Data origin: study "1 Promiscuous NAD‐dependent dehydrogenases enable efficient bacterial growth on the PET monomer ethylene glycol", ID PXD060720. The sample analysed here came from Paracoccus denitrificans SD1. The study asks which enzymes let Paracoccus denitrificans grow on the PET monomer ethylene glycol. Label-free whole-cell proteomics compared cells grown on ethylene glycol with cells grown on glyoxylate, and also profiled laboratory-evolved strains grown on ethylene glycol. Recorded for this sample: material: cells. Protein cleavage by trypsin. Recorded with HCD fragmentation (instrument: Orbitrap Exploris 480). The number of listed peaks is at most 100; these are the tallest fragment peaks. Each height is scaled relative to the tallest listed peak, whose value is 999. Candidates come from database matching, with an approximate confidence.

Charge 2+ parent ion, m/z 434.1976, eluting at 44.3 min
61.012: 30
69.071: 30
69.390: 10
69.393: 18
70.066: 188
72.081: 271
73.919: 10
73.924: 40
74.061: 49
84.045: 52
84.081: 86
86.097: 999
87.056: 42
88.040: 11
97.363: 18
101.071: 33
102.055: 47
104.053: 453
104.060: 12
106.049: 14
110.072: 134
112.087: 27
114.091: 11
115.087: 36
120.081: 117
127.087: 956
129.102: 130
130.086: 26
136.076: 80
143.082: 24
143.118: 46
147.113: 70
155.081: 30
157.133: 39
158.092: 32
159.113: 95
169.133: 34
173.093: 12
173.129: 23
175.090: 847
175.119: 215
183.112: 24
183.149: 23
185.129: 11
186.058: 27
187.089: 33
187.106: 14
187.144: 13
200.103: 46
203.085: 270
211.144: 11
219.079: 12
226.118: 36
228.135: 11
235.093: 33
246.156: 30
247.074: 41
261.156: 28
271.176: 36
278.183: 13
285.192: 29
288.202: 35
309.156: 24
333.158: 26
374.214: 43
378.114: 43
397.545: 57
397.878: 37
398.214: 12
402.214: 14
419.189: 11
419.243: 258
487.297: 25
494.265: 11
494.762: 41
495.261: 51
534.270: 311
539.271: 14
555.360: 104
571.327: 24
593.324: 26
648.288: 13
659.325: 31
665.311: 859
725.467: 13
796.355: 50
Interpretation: AMMDMIR
Probability correct: 99%
PTMs: none | Molecular formula: C34H62N10O10S3 | Calculated monoisotopic mass: 866.3813 Da | Mass error: -0.7 ppm | Bonds covered: 6 of 6 | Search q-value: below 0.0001 | Organism: Paracoccus denitrificans
Fragment annotation: immonium L/I at 86.097, y5 at 665.311, a2 at 175.090, immonium M at 104.053, y4 at 534.270, b2 at 203.085, y3 at 419.243, y1 at 175.119, y6 at 796.355, internal-MMD at 378.114, internal-MD at 247.074, y2-17 at 271.176, y2 at 288.202, y1-17 at 158.092, immonium R-17 at 112.087, y5^2 at 333.158, y3-17 at 402.214, y5-17 at 648.288, internal-MD-28 at 219.079, immonium D at 88.040